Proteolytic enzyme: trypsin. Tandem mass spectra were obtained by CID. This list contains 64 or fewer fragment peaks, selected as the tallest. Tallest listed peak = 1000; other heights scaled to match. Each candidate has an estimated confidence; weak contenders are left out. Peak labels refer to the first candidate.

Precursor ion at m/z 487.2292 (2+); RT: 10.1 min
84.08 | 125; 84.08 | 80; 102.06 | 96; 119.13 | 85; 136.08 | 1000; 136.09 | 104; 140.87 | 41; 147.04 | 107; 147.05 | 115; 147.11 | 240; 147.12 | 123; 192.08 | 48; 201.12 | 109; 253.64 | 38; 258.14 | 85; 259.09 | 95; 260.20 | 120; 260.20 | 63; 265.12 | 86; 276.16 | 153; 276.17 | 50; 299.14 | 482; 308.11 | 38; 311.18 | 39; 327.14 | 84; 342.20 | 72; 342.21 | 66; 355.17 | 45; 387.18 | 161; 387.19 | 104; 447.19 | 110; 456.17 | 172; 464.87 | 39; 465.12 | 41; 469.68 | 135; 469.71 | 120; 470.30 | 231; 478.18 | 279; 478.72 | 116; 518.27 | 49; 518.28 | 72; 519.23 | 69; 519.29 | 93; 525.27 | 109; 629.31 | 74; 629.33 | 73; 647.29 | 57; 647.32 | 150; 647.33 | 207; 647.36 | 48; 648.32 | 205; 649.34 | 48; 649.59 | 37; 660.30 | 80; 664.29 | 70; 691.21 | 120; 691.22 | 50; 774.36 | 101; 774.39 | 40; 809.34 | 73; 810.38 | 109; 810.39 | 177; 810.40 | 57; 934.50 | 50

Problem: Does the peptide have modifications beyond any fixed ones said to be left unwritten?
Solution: None to report.

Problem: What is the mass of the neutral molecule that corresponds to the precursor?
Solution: It comes to 972.444 Da, via (m/z − 1.00728) × 2.

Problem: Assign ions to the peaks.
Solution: 147.11 [y1 +K] | 276.16 [y2 +E] | 518.28 [y4 +LE] | 647.32 [y5 +E] | 810.39 [y6 +Y] | 327.14 [b2 +YY] | 456.17 [b3 +E] | 258.14 [y2-H2O] | 387.19 [y3-H2O] | 629.31 [y5-H2O] | 809.34 [b6-H2O] | 299.14 [a2] | 478.72 [parent-NH3++] | 84.08 [K-NH3 immonium] | 102.06 [E immonium] | 136.08 [Y immonium]

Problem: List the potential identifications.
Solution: YYELEEK
Conf.: 95%
Alternative assignments: nothing close

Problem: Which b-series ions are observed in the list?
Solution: b2 and b3.

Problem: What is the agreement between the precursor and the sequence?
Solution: Error in ppm: -0.2 (calculated m/z 487.2293).